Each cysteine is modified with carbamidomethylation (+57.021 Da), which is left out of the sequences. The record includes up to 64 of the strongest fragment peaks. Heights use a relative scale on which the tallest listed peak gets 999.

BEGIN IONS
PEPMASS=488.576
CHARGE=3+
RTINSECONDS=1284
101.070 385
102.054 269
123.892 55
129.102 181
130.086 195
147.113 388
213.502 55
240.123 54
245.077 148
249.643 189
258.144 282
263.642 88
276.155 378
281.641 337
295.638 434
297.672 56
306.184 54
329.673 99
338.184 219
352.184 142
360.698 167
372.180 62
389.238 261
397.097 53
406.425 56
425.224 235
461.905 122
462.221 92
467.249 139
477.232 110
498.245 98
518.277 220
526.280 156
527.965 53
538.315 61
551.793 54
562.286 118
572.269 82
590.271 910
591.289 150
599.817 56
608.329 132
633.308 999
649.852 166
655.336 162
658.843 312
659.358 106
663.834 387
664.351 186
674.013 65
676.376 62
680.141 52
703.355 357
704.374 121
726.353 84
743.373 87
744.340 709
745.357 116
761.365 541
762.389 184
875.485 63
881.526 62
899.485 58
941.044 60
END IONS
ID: M(ox)TRGQLQDELEK (confidence 99%)
PTMs: oxidation on M1 | Matched intensity: 58% | Backbone bonds with an ion: 8 of 11 | Taxon: Homo sapiens | Measured neutral mass: 1462.706 Da
Assigned peaks:
* 147.11 = y1
* 276.16 = y2
* 389.24 = y3
* 518.28 = y4
* 633.31 = y5
* 761.37 = y6
* 658.84 = y11^2
* 590.27 = b5
* 295.64 = b5^2
* 703.36 = b6
* 352.18 = b6^2
* 129.10 = y1-H2O
* 130.09 = y1-NH3
* 258.14 = y2-H2O
* 744.34 = y6-NH3
* 372.18 = y6-H2O^2
* 245.08 = internal-DE
* 101.07 = Imm-Q
* 102.05 = Imm-E

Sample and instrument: The sample material stems from Homo sapiens. The protein sample was treated with trypsin for digestion. Fragmented using HCD.